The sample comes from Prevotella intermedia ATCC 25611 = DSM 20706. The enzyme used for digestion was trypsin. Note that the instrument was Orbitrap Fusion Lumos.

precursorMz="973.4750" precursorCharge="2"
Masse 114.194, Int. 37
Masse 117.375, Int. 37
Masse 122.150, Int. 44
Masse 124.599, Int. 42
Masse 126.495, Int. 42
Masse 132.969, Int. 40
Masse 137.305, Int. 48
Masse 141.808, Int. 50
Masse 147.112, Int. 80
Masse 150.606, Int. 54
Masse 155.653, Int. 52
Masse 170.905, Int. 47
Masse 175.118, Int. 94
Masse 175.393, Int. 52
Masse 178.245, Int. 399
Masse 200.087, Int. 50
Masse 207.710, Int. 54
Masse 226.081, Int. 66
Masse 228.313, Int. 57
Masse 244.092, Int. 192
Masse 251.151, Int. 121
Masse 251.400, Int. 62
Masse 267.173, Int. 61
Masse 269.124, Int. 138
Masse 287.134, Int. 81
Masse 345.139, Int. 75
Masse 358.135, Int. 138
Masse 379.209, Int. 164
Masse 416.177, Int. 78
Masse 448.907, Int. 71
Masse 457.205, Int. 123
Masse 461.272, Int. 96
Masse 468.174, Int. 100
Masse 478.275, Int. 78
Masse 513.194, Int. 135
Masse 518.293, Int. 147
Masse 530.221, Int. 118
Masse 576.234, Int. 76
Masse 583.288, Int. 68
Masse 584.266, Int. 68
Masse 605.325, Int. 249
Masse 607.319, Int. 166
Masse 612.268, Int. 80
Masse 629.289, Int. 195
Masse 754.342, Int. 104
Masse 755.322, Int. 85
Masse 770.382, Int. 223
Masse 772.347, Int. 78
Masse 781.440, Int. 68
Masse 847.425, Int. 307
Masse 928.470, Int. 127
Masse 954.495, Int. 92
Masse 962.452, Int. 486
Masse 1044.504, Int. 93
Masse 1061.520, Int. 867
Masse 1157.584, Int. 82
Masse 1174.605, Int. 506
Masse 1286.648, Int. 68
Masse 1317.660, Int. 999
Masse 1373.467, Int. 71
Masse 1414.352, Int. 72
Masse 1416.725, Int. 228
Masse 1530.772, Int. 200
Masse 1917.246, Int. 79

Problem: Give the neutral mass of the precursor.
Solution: Multiplying (m/z − 1.00728) by 2 gives a neutral mass of 1944.935 Da.

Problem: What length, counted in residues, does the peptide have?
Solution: Residues: 18.

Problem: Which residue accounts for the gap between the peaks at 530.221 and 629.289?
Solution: The gap equals 99.068 and corresponds to valine (V), which has a residue mass of 99.068.

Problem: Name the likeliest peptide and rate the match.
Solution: ATNENVE(+14.02)IVDNQSGNTVK (confidence 0.90)

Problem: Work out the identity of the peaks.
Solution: 147.112 -> y1 | 461.272 -> y4 | 518.293 -> y5 | 605.325 -> y6 | 847.425 -> y8 | 962.452 -> y9 | 1061.520 -> y10 | 1174.605 -> y11 | 1317.660 -> y12 | 1416.725 -> y13 | 1530.772 -> y14 | 287.134 -> b3 | 416.177 -> b4 | 530.221 -> b5 | 629.289 -> b6 | 772.347 -> b7 | 1044.504 -> y10-NH3 | 1157.584 -> y11-NH3 | 269.124 -> b3-H2O | 513.194 -> b5-NH3 | 612.268 -> b6-NH3 | 754.342 -> b7-H2O | 755.322 -> b7-NH3 | 226.081 -> NE-H2O internal | 244.092 -> NE internal | 345.139 -> TNE internal | 358.135 -> NEN internal | 457.205 -> NENV internal

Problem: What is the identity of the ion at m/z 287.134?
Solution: m/z 287.134 = b3; the first 3 residues (ATN), charge 1+.